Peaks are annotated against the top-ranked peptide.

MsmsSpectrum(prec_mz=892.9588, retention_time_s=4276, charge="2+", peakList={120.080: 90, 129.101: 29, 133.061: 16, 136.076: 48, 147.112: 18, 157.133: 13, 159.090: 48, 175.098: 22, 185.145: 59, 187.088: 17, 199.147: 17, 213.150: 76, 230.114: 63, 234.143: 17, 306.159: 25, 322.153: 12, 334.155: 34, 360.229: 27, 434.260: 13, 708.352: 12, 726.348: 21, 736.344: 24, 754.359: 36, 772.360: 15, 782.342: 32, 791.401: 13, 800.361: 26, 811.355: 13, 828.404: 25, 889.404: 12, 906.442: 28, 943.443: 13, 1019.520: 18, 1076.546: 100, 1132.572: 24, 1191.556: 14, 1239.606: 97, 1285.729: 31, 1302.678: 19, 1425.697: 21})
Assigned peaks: 120.08 [imm. F], 129.10 [y1-18], 136.08 [imm. Y], 147.11 [y1], 159.09 [imm. W], 234.14 [y2], 306.16 [int(FW-28)], 334.16 [int(FW)], 360.23 [b3], 434.26 [y4], 791.40 [y7], 889.40 [y8-17], 906.44 [y8], 1019.52 [y9], 1076.55 [y10], 1239.61 [y11], 1425.70 [y12]
Proposed peptide: VLFWYGIDDLETVSK
Confidence in the match: 0.99
Modified residues: none
Chemical formula: C85H125N17O25
Error: -0.1 ppm
Share of listed intensity explained: 52%
Cleavages seen: 9 of 14
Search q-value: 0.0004

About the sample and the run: Proteins were cut into peptides with trypsin.